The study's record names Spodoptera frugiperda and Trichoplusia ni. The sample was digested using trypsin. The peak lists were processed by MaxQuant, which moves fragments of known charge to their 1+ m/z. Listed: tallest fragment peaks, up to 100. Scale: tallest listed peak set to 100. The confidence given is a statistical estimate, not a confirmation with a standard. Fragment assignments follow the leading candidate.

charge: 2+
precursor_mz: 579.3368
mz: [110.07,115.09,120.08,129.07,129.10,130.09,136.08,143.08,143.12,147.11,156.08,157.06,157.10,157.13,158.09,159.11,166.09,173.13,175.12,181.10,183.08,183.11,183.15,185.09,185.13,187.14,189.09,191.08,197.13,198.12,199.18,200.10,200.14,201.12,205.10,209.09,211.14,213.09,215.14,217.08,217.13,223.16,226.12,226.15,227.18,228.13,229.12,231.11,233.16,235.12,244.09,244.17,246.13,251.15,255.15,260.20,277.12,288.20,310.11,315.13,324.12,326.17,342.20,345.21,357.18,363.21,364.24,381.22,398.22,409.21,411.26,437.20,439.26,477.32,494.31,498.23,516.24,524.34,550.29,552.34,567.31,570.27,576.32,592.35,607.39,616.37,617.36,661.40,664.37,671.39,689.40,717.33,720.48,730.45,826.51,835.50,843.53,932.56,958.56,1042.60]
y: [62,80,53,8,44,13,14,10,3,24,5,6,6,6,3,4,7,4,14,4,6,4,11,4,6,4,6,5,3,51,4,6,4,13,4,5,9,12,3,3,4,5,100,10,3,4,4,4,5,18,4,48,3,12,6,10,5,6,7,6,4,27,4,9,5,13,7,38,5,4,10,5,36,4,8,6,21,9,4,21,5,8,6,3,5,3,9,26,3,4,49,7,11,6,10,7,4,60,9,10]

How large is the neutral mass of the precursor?
1156.659 Da [(m/z − 1.00728) × 2].

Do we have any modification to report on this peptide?
Modifications to report: none.

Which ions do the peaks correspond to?
imm(H): 110.07
y1-H2O: 129.10
y1-NH3: 130.09
y1: 147.11
a2: 198.12
b2-NH3: 209.09
b2: 226.12
y2: 244.17
internal-PDL: 326.17
internal-DLL: 342.20
y3-H2O: 363.21
internal-LIH: 364.24
y3: 381.22
internal-PDLL: 439.26
internal-LLIH: 477.32
y4: 494.31
internal-PDLLI: 552.34
y5: 607.39
b6: 664.37
internal-PDLLIH: 689.40
y6: 720.48
y7: 835.50
y8: 932.56
y9-H2O: 1042.60

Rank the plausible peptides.
PQPDLLIHPK [confident]

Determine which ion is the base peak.
That's b2 at m/z 226.12, in other words the first 2 residues (PQ), charge 1+.

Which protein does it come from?
SFRICE_023375 (SFRICE_023375, A0A2H1V761, Spodoptera frugiperda), residues 345 to 354 (shared; other genes: 1).

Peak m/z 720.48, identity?
Ion: y6. m/z: 720.48. Corresponds to the last 6 residues (LLIHPK), charge 1+.